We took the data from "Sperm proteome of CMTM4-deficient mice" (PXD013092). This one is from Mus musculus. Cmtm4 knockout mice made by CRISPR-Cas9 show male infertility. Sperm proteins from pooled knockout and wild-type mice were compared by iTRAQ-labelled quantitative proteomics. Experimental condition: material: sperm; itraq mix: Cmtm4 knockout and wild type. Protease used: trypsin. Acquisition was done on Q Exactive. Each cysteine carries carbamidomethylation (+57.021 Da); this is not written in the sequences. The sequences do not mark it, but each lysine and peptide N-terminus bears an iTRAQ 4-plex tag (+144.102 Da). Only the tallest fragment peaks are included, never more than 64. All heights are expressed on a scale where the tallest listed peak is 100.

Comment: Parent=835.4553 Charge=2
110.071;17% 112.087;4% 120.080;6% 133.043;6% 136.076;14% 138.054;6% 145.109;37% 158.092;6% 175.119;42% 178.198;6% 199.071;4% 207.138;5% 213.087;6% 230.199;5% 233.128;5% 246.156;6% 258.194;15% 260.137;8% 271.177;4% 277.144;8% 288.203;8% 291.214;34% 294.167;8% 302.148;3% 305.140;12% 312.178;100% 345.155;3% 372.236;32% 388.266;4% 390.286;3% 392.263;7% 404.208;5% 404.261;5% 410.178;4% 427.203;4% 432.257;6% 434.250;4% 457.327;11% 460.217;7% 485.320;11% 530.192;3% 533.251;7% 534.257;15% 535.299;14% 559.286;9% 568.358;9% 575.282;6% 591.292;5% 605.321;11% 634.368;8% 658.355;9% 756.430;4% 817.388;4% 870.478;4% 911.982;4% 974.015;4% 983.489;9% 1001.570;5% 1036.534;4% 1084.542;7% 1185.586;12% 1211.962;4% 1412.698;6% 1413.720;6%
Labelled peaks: 175.12 is y1 +R | 312.18 is y2 +H | 427.20 is y3 +D | 983.49 is y8 | 1084.54 is y9 +T | 1185.59 is y10 +T | 258.19 is b1 +L | 372.24 is b2 +N | 485.32 is b3 +I | 1001.57 is b8 | 158.09 is y1-NH3 | 294.17 is y2-H2O | 410.18 is y3-NH3 | 534.26 is y9-NH3++ | 568.36 is b4-H2O | 756.43 is b6-H2O | 870.48 is b7-H2O | 230.20 is a1 | 457.33 is a3 | 110.07 is imm. H | 112.09 is imm. R-NH3 | 145.11 is cleaved tag
Best hit: LNITTSNLIEDHR, probability 0.99
Modified residues: only the fixed ones; Chemical formula: C68[13C]3H120N21[15N]O24; Precursor error: +2.6 ppm; Bonds covered: 9 of 12; Protein: Glutamine-rich protein 2 (Qrich2, Q3V2A7); Residues: 122-134; Organism: Mus musculus